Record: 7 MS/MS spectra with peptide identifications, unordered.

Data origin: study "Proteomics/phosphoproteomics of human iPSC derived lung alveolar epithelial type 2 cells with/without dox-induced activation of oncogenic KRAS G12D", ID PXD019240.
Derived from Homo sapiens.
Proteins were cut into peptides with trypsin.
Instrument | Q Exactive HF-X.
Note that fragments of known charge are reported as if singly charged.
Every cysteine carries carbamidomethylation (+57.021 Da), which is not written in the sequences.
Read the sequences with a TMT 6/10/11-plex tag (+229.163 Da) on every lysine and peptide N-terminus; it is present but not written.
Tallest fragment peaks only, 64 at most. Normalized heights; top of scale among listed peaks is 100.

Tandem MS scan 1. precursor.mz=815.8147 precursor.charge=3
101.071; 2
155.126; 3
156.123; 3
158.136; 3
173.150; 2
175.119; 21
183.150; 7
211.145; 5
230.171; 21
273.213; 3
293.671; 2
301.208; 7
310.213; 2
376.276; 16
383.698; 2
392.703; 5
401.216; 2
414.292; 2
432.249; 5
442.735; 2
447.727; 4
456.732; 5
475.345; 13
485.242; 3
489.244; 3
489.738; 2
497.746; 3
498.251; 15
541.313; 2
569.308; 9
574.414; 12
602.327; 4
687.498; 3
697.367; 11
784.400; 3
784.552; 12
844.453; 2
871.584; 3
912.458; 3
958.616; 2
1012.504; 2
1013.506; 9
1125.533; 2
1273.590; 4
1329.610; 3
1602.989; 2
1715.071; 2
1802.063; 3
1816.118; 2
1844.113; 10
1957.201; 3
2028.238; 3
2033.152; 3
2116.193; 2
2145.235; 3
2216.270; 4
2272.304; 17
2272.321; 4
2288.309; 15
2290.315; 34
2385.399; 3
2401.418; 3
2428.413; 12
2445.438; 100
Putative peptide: ALTEKNKELEIAQDR (0.90)
Elemental formula: C98[13C]12H188N25[15N]3O33
Bond coverage: 9 of 14
Source protein: Nucleoprotein TPR (TPR, P12270)
Location: 91-105
Order not fixed by the main ion series: T3-E4, K5-E8, Q13-D14
Assigned peaks:
101.071; 2 (imm Q)
155.126; 3 (unknown)
156.123; 3 (unknown)
158.136; 3 (unknown)
173.150; 2 (unknown)
175.119; 21 (y(1))
183.150; 7 (unknown)
211.145; 5 (unknown)
230.171; 21 (intact tag)
273.213; 3 (a(1))
293.671; 2 (unknown)
301.208; 7 (b(1))
310.213; 2 (unknown)
376.276; 16 (unknown)
383.698; 2 (unknown)
392.703; 5 (unknown)
401.216; 2 (unknown)
414.292; 2 (b(2))
432.249; 5 (unknown)
442.735; 2 (unknown)
447.727; 4 (unknown)
456.732; 5 (unknown)
475.345; 13 (unknown)
485.242; 3 (unknown)
489.244; 3 (y(4))
489.738; 2 (unknown)
497.746; 3 (unknown)
498.251; 15 (unknown)
541.313; 2 (unknown)
569.308; 9 (unknown)
574.414; 12 (unknown)
602.327; 4 (y(5))
687.498; 3 (unknown)
697.367; 11 (unknown)
784.400; 3 (unknown)
784.552; 12 (unknown)
844.453; 2 (y(7))
871.584; 3 (unknown)
912.458; 3 (unknown)
958.616; 2 (unknown)
1012.504; 2 (unknown)
1013.506; 9 (unknown)
1125.533; 2 (unknown)
1273.590; 4 (unknown)
1329.610; 3 (unknown)
1602.989; 2 (unknown)
1715.071; 2 (b(9))
1802.063; 3 (y(11))
1816.118; 2 (a(10))
1844.113; 10 (b(10))
1957.201; 3 (b(11))
2028.238; 3 (b(12))
2033.152; 3 (unknown)
2116.193; 2 (unknown)
2145.235; 3 (y(14))
2216.270; 4 (unknown)
2272.304; 17 (unknown)
2272.321; 4 (unknown)
2288.309; 15 (unknown)
2290.315; 34 (unknown)
2385.399; 3 (unknown)
2401.418; 3 (unknown)
2428.413; 12 (unknown)
2445.438; 100 (p)

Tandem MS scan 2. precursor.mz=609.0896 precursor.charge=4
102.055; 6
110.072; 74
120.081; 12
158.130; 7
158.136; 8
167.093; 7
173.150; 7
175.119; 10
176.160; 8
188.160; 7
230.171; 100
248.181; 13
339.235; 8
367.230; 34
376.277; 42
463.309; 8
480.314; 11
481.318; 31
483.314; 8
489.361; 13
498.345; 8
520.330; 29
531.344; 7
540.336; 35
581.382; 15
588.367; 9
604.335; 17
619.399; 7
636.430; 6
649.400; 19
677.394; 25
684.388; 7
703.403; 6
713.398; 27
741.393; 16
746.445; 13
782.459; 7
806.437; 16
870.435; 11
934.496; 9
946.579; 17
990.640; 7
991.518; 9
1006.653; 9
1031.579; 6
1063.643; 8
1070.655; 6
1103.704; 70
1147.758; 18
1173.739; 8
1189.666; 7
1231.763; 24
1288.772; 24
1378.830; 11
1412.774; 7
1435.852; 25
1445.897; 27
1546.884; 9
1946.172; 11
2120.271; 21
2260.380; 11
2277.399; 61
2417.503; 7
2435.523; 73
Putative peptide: KM[Oxidation]GLGHEQGFGAPCLK (0.90)
Elemental formula: C99[13C]12H180N25[15N]3O28S2
Bond coverage: 4 of 15
Source protein: Testin (TES, Q9UGI8)
Location: 9-24
Order not fixed by the main ion series: K1-G9, F10-A12, P13-C14
Assigned peaks:
102.055; 6 (imm E)
110.072; 74 (imm H)
120.081; 12 (imm F)
158.130; 7 (unknown)
158.136; 8 (unknown)
167.093; 7 (unknown)
173.150; 7 (unknown)
175.119; 10 (unknown)
176.160; 8 (unknown)
188.160; 7 (unknown)
230.171; 100 (intact tag)
248.181; 13 (unknown)
339.235; 8 (unknown)
367.230; 34 (unknown)
376.277; 42 (y(1))
463.309; 8 (unknown)
480.314; 11 (unknown)
481.318; 31 (unknown)
483.314; 8 (unknown)
489.361; 13 (y(2))
498.345; 8 (unknown)
520.330; 29 (unknown)
531.344; 7 (unknown)
540.336; 35 (unknown)
581.382; 15 (unknown)
588.367; 9 (unknown)
604.335; 17 (unknown)
619.399; 7 (unknown)
636.430; 6 (unknown)
649.400; 19 (unknown)
677.394; 25 (unknown)
684.388; 7 (unknown)
703.403; 6 (unknown)
713.398; 27 (unknown)
741.393; 16 (unknown)
746.445; 13 (y(4))
782.459; 7 (unknown)
806.437; 16 (unknown)
870.435; 11 (unknown)
934.496; 9 (unknown)
946.579; 17 (unknown)
990.640; 7 (unknown)
991.518; 9 (unknown)
1006.653; 9 (unknown)
1031.579; 6 (unknown)
1063.643; 8 (unknown)
1070.655; 6 (unknown)
1103.704; 70 (unknown)
1147.758; 18 (unknown)
1173.739; 8 (unknown)
1189.666; 7 (unknown)
1231.763; 24 (unknown)
1288.772; 24 (unknown)
1378.830; 11 (unknown)
1412.774; 7 (b(9))
1435.852; 25 (unknown)
1445.897; 27 (unknown)
1546.884; 9 (unknown)
1946.172; 11 (unknown)
2120.271; 21 (unknown)
2260.380; 11 (unknown)
2277.399; 61 (unknown)
2417.503; 7 (unknown)
2435.523; 73 (unknown)

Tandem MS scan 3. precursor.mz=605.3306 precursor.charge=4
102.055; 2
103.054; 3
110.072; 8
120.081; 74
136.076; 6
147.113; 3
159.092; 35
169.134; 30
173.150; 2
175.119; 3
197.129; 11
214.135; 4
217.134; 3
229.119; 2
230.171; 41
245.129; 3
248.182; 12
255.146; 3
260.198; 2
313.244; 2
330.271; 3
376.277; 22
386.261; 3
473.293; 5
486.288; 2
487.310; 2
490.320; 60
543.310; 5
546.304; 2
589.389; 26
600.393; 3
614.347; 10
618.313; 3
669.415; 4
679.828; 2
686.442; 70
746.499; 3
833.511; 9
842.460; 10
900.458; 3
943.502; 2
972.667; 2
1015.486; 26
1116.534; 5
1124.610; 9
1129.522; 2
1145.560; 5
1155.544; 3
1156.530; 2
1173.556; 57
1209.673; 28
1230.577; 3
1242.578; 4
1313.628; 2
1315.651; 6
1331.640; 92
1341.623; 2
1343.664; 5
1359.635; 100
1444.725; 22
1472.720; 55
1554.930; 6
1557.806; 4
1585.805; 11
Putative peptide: CRPQEDTGWLLFPVNK (0.99)
Elemental formula: C104[13C]8H174N26[15N]2O29S
Bond coverage: 12 of 15
Source protein: Epiplakin (EPPK1, P58107)
Location: 2072-2087
Order not fixed by the main ion series: C1-R2, P3-E5
Assigned peaks:
102.055; 2 (imm E)
103.054; 3 (unknown)
110.072; 8 (unknown)
120.081; 74 (imm F)
136.076; 6 (unknown)
147.113; 3 (unknown)
159.092; 35 (imm W)
169.134; 30 (PV-CO internal)
173.150; 2 (unknown)
175.119; 3 (unknown)
197.129; 11 (PV internal)
214.135; 4 (unknown)
217.134; 3 (FP-CO internal)
229.119; 2 (unknown)
230.171; 41 (intact tag)
245.129; 3 (FP internal)
248.182; 12 (unknown)
255.146; 3 (unknown)
260.198; 2 (unknown)
313.244; 2 (unknown)
330.271; 3 (unknown)
376.277; 22 (y(1))
386.261; 3 (unknown)
473.293; 5 (y(2)-NH3)
486.288; 2 (unknown)
487.310; 2 (unknown)
490.320; 60 (y(2))
543.310; 5 (unknown)
546.304; 2 (b(2))
589.389; 26 (y(3))
600.393; 3 (unknown)
614.347; 10 (unknown)
618.313; 3 (unknown)
669.415; 4 (y(4)-NH3)
679.828; 2 (unknown)
686.442; 70 (y(4))
746.499; 3 (unknown)
833.511; 9 (y(5))
842.460; 10 (unknown)
900.458; 3 (b(5))
943.502; 2 (unknown)
972.667; 2 (unknown)
1015.486; 26 (b(6))
1116.534; 5 (b(7))
1124.610; 9 (unknown)
1129.522; 2 (unknown)
1145.560; 5 (a(8))
1155.544; 3 (b(8)-H2O)
1156.530; 2 (b(8)-NH3)
1173.556; 57 (b(8))
1209.673; 28 (unknown)
1230.577; 3 (unknown)
1242.578; 4 (unknown)
1313.628; 2 (unknown)
1315.651; 6 (unknown)
1331.640; 92 (a(9))
1341.623; 2 (b(9)-H2O)
1343.664; 5 (unknown)
1359.635; 100 (b(9))
1444.725; 22 (a(10))
1472.720; 55 (b(10))
1554.930; 6 (unknown)
1557.806; 4 (a(11))
1585.805; 11 (b(11))

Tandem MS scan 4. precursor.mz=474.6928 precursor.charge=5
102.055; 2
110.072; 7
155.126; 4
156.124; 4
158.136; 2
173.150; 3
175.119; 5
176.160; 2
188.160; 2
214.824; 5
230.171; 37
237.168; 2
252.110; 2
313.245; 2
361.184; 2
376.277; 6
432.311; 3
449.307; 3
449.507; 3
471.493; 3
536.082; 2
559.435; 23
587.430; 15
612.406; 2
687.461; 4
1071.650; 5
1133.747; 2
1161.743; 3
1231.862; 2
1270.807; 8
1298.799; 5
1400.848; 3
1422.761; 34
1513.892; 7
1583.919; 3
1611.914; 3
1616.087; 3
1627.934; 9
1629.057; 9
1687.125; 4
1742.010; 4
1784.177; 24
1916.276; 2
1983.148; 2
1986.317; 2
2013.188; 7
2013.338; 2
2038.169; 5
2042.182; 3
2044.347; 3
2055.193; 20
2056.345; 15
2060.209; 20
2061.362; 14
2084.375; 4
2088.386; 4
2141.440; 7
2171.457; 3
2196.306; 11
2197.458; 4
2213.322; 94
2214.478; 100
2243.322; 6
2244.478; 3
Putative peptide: KKCGHTNNLRPK (0.90)
Elemental formula: C92[13C]16H185N27[15N]4O25S
Bond coverage: 7 of 11
Source protein: Ubiquitin-ribosomal protein eL40 fusion protein (UBA52, P62987)
Location: 113-124
Order not fixed by the main ion series: K2-G4, T6-N7, L9-R10
Assigned peaks:
102.055; 2 (unknown)
110.072; 7 (imm H)
155.126; 4 (unknown)
156.124; 4 (unknown)
158.136; 2 (unknown)
173.150; 3 (unknown)
175.119; 5 (unknown)
176.160; 2 (unknown)
188.160; 2 (unknown)
214.824; 5 (unknown)
230.171; 37 (intact tag)
237.168; 2 (y(2)^2)
252.110; 2 (unknown)
313.245; 2 (unknown)
361.184; 2 (unknown)
376.277; 6 (y(1))
432.311; 3 (unknown)
449.307; 3 (unknown)
449.507; 3 (unknown)
471.493; 3 (unknown)
536.082; 2 (unknown)
559.435; 23 (a(1))
587.430; 15 (b(1))
612.406; 2 (y(3)-NH3)
687.461; 4 (unknown)
1071.650; 5 (y(7))
1133.747; 2 (a(4))
1161.743; 3 (b(4))
1231.862; 2 (unknown)
1270.807; 8 (a(5))
1298.799; 5 (b(5))
1400.848; 3 (unknown)
1422.761; 34 (unknown)
1513.892; 7 (b(7))
1583.919; 3 (unknown)
1611.914; 3 (unknown)
1616.087; 3 (unknown)
1627.934; 9 (b(8))
1629.057; 9 (unknown)
1687.125; 4 (unknown)
1742.010; 4 (unknown)
1784.177; 24 (unknown)
1916.276; 2 (unknown)
1983.148; 2 (unknown)
1986.317; 2 (unknown)
2013.188; 7 (unknown)
2013.338; 2 (unknown)
2038.169; 5 (unknown)
2042.182; 3 (unknown)
2044.347; 3 (unknown)
2055.193; 20 (unknown)
2056.345; 15 (unknown)
2060.209; 20 (unknown)
2061.362; 14 (unknown)
2084.375; 4 (unknown)
2088.386; 4 (unknown)
2141.440; 7 (unknown)
2171.457; 3 (unknown)
2196.306; 11 (unknown)
2197.458; 4 (unknown)
2213.322; 94 (unknown)
2214.478; 100 (unknown)
2243.322; 6 (unknown)
2244.478; 3 (unknown)

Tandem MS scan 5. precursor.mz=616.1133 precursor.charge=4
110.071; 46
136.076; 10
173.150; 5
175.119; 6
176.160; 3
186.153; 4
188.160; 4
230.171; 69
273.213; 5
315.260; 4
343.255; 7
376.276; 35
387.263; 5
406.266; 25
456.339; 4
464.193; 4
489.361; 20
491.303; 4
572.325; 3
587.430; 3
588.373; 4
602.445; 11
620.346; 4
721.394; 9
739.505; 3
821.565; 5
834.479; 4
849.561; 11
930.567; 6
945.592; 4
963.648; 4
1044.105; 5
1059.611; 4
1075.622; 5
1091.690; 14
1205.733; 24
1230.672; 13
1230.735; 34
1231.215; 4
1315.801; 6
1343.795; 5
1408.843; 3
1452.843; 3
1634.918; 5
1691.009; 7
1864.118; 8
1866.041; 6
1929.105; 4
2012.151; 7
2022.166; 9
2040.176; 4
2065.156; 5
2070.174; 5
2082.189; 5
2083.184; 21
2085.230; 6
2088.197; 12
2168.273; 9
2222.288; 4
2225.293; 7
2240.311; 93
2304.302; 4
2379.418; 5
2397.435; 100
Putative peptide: M[Oxidation]FKQFNKLTEDK (0.90)
Elemental formula: C101[13C]16H189N21[15N]4O29S
Bond coverage: 7 of 11
Source protein: Transcription intermediary factor 1-beta (TRIM28, Q13263)
Location: 768-779
Order not fixed by the main ion series: F2-Q4, F5-K7
Assigned peaks:
110.071; 46 (unknown)
136.076; 10 (unknown)
173.150; 5 (unknown)
175.119; 6 (unknown)
176.160; 3 (unknown)
186.153; 4 (unknown)
188.160; 4 (unknown)
230.171; 69 (intact tag)
273.213; 5 (unknown)
315.260; 4 (unknown)
343.255; 7 (unknown)
376.276; 35 (y(1))
387.263; 5 (unknown)
406.266; 25 (unknown)
456.339; 4 (unknown)
464.193; 4 (unknown)
489.361; 20 (unknown)
491.303; 4 (y(2))
572.325; 3 (unknown)
587.430; 3 (unknown)
588.373; 4 (unknown)
602.445; 11 (unknown)
620.346; 4 (y(3))
721.394; 9 (y(4))
739.505; 3 (unknown)
821.565; 5 (unknown)
834.479; 4 (y(5))
849.561; 11 (unknown)
930.567; 6 (unknown)
945.592; 4 (b(4)-CH4SO)
963.648; 4 (unknown)
1044.105; 5 (unknown)
1059.611; 4 (unknown)
1075.622; 5 (unknown)
1091.690; 14 (unknown)
1205.733; 24 (unknown)
1230.672; 13 (unknown)
1230.735; 34 (unknown)
1231.215; 4 (p^2)
1315.801; 6 (unknown)
1343.795; 5 (unknown)
1408.843; 3 (unknown)
1452.843; 3 (y(8))
1634.918; 5 (unknown)
1691.009; 7 (unknown)
1864.118; 8 (unknown)
1866.041; 6 (unknown)
1929.105; 4 (unknown)
2012.151; 7 (unknown)
2022.166; 9 (b(11)-CH4SO)
2040.176; 4 (unknown)
2065.156; 5 (unknown)
2070.174; 5 (unknown)
2082.189; 5 (unknown)
2083.184; 21 (unknown)
2085.230; 6 (y(11))
2088.197; 12 (unknown)
2168.273; 9 (unknown)
2222.288; 4 (unknown)
2225.293; 7 (unknown)
2240.311; 93 (unknown)
2304.302; 4 (unknown)
2379.418; 5 (unknown)
2397.435; 100 (unknown)

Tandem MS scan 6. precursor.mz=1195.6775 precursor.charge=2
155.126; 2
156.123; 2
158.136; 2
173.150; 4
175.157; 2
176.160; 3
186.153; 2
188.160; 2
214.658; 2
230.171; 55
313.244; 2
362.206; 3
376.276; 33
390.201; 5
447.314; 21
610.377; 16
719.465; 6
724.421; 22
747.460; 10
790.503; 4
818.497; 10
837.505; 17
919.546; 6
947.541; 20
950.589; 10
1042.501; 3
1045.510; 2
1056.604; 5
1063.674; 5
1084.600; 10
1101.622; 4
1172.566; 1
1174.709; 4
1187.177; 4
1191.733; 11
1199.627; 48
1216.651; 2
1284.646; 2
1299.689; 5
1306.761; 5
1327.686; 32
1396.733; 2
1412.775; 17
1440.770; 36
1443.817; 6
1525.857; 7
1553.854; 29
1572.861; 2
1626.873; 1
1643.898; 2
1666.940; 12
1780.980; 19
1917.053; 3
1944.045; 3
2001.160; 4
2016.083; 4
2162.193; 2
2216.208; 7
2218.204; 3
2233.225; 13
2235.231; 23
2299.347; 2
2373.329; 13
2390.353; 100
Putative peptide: CKAEHDQLLLNYAK (0.99)
Elemental formula: C98[13C]12H179N24[15N]3O29S
Bond coverage: 13 of 13
Source protein: Lamin-B1 (LMNB1, P20700)
Location: 110-123
Order not fixed by the main ion series: none
Assigned peaks:
155.126; 2 (unknown)
156.123; 2 (unknown)
158.136; 2 (unknown)
173.150; 4 (unknown)
175.157; 2 (unknown)
176.160; 3 (unknown)
186.153; 2 (unknown)
188.160; 2 (unknown)
214.658; 2 (unknown)
230.171; 55 (intact tag)
313.244; 2 (unknown)
362.206; 3 (a(1))
376.276; 33 (y(1))
390.201; 5 (b(1))
447.314; 21 (y(2))
610.377; 16 (y(3))
719.465; 6 (a(2))
724.421; 22 (y(4))
747.460; 10 (b(2))
790.503; 4 (a(3))
818.497; 10 (b(3))
837.505; 17 (y(5))
919.546; 6 (a(4))
947.541; 20 (b(4))
950.589; 10 (y(6))
1042.501; 3 (unknown)
1045.510; 2 (unknown)
1056.604; 5 (a(5))
1063.674; 5 (y(7))
1084.600; 10 (b(5))
1101.622; 4 (unknown)
1172.566; 1 (unknown)
1174.709; 4 (y(8)-NH3)
1187.177; 4 (unknown)
1191.733; 11 (y(8))
1199.627; 48 (b(6))
1216.651; 2 (unknown)
1284.646; 2 (unknown)
1299.689; 5 (a(7))
1306.761; 5 (y(9))
1327.686; 32 (b(7))
1396.733; 2 (unknown)
1412.775; 17 (a(8))
1440.770; 36 (b(8))
1443.817; 6 (y(10))
1525.857; 7 (a(9))
1553.854; 29 (b(9))
1572.861; 2 (y(11))
1626.873; 1 (y(12)-NH3)
1643.898; 2 (y(12))
1666.940; 12 (b(10))
1780.980; 19 (b(11))
1917.053; 3 (unknown)
1944.045; 3 (b(12))
2001.160; 4 (y(13))
2016.083; 4 (unknown)
2162.193; 2 (unknown)
2216.208; 7 (unknown)
2218.204; 3 (unknown)
2233.225; 13 (unknown)
2235.231; 23 (unknown)
2299.347; 2 (unknown)
2373.329; 13 (unknown)
2390.353; 100 (p)

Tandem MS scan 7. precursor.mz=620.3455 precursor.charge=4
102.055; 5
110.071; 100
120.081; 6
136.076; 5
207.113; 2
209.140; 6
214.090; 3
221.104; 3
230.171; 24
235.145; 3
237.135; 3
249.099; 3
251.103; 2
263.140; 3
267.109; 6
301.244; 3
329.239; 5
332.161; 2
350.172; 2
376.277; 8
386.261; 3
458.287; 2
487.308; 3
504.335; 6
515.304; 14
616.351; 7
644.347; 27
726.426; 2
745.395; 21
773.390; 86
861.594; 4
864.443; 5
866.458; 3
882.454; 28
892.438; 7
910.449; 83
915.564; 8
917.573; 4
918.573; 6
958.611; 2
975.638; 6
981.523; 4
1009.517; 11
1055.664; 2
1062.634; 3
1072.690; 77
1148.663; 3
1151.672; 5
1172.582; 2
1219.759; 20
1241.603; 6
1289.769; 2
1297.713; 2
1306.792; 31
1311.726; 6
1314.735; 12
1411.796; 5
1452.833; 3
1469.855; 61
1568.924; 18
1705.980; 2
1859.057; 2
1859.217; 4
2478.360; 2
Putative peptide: VGEEEHVYSFPNKQK (0.99)
Elemental formula: C104[13C]12H179N24[15N]3O32
Bond coverage: 14 of 14
Source protein: Paxillin (PXN, P49023)
Location: 111-125
Order not fixed by the main ion series: none
Assigned peaks:
102.055; 5 (imm E)
110.071; 100 (imm H)
120.081; 6 (imm F)
136.076; 5 (imm Y)
207.113; 2 (unknown)
209.140; 6 (HV-CO internal)
214.090; 3 (unknown)
221.104; 3 (unknown)
230.171; 24 (intact tag)
235.145; 3 (VY-CO internal)
237.135; 3 (HV internal)
249.099; 3 (EH-H2O internal)
251.103; 2 (YS internal)
263.140; 3 (VY internal)
267.109; 6 (EH internal)
301.244; 3 (a(1))
329.239; 5 (b(1))
332.161; 2 (SFP internal)
350.172; 2 (VYS internal)
376.277; 8 (y(1))
386.261; 3 (b(2))
458.287; 2 (unknown)
487.308; 3 (a(3))
504.335; 6 (y(2))
515.304; 14 (b(3))
616.351; 7 (a(4))
644.347; 27 (b(4))
726.426; 2 (y(8)-H2O^2)
745.395; 21 (a(5))
773.390; 86 (b(5))
861.594; 4 (y(3))
864.443; 5 (unknown)
866.458; 3 (unknown)
882.454; 28 (a(6))
892.438; 7 (b(6)-H2O)
910.449; 83 (b(6))
915.564; 8 (unknown)
917.573; 4 (unknown)
918.573; 6 (unknown)
958.611; 2 (y(4)-NH3)
975.638; 6 (y(4))
981.523; 4 (a(7))
1009.517; 11 (b(7))
1055.664; 2 (y(5)-NH3)
1062.634; 3 (unknown)
1072.690; 77 (y(5))
1148.663; 3 (unknown)
1151.672; 5 (unknown)
1172.582; 2 (b(8))
1219.759; 20 (y(6))
1241.603; 6 (b(9)-H2O)
1289.769; 2 (y(7)-NH3)
1297.713; 2 (unknown)
1306.792; 31 (y(7))
1311.726; 6 (unknown)
1314.735; 12 (unknown)
1411.796; 5 (unknown)
1452.833; 3 (y(8)-NH3)
1469.855; 61 (y(8))
1568.924; 18 (y(9))
1705.980; 2 (y(10))
1859.057; 2 (unknown)
1859.217; 4 (unknown)
2478.360; 2 (p)